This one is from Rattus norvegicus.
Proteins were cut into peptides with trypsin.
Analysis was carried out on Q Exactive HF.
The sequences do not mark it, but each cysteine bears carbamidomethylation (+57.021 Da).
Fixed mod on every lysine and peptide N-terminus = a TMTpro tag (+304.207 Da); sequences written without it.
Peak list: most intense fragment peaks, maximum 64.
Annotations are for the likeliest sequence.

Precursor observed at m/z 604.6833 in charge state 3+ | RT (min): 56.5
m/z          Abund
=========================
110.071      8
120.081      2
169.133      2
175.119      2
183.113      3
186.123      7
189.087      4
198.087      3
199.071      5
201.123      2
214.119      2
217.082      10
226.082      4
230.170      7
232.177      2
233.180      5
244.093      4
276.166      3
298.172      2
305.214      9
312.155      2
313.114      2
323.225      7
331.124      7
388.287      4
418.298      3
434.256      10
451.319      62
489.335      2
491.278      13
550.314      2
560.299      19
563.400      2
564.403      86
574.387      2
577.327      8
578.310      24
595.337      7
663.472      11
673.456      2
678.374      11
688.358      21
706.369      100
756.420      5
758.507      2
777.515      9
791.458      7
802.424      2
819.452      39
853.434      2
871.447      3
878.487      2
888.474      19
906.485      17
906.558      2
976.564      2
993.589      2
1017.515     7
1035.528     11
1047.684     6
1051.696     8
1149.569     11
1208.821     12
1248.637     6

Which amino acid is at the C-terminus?
Lysine, written K.

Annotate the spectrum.
183.11 internal-LS-18, 186.12 internal-NV-28, 189.09 internal-SE-28, 199.07 internal-SE-18, 201.12 internal-LS, 214.12 internal-NV, 217.08 internal-SE, 226.08 internal-EN-18, 244.09 internal-EN, 305.21 cleaved tag, 313.11 internal-SEN-18, 331.12 internal-SEN, 434.26 b1, 451.32 y1, 491.28 b2, 550.31 a3, 560.30 b3-18, 564.40 y2, 578.31 b3, 663.47 y3, 678.37 a4, 688.36 b4-18, 706.37 b4, 777.52 y4, 791.46 a5, 802.42 b5-17, 819.45 b5, 878.49 a6, 888.47 b6-18, 906.49 b6, 906.56 y5, 976.56 y6-17, 993.59 y6, 1017.52 b7-18, 1035.53 b7, 1149.57 b8, 1248.64 b9

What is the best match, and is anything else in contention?
EGSQLSENVLK, probability 0.99

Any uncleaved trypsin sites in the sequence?
Count: 0.

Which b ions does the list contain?
b1, b2, b3, b4, b5, b6, b7, b8 and b9.

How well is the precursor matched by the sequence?
Error -0.3 ppm vs. calculated m/z 604.6835.